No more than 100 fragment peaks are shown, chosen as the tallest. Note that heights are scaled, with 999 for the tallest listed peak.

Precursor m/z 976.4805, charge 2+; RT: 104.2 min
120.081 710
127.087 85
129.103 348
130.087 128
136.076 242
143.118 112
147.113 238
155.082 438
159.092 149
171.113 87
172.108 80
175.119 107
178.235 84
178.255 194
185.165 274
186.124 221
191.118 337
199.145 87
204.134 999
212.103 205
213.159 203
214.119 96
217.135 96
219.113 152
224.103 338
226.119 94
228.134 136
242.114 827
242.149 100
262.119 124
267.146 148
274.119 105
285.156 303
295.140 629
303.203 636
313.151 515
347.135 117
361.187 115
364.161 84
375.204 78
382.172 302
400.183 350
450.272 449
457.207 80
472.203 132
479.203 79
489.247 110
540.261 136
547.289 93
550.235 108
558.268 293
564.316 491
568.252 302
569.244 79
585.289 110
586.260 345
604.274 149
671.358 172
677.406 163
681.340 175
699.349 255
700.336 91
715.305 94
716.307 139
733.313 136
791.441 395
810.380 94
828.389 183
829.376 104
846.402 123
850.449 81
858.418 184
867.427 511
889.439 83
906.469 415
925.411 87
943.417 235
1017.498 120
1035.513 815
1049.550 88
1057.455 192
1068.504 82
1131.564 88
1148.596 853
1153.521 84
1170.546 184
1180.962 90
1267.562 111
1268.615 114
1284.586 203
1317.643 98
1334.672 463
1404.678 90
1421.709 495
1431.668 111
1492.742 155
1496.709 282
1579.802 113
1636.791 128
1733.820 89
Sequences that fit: {"FAPGSASWLEDNLNFVGK": "near certain, 99%"}
Formula: C90H130N22O27; Precursor mass error: -0.6 ppm; Matched intensity: 62%; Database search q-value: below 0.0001; Order taken from the database: F1-A2, G4-S5
Ions assigned:
147.113: y1
204.134: y2
303.203: y3
450.272: y4
564.316: y5
677.406: y6
791.441: y7
906.469: y8
1035.513: y9
1148.596: y10
1334.672: y11
1421.709: y12
1492.742: y13
1636.791: y15
867.427: y16++
219.113: b2
129.103: y1-H2O
130.087: y1-NH3
186.124: y2-H2O
547.289: y5-NH3
889.439: y8-NH3
1017.498: y9-H2O
1131.564: y10-NH3
1317.643: y11-NH3
1404.678: y12-NH3
858.418: y16-H2O++
191.118: a2
127.087: int. PG-CO
155.082: int. PG
224.103: int. PGS-H2O
226.119: int. APG
228.134: int. NL
242.114: int. PGS
262.119: int. NF
274.119: int. SW
313.151: int. APGS
361.187: int. NFV
375.204: int. LNF
400.183: int. PGSAS
457.207: int. DNLN
472.203: int. LEDN
489.247: int. NLNF
586.260: int. PGSASW
120.081: immonium F
159.092: immonium W

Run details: This sample is of Moorella thermoacetica ATCC 39073 origin. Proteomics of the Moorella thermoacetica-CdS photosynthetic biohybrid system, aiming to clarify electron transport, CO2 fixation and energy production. Experimental condition: strain: ATCC 39073. The protease used was trypsin. Acquisition details: instrument Orbitrap Fusion Lumos, fragmentation HCD.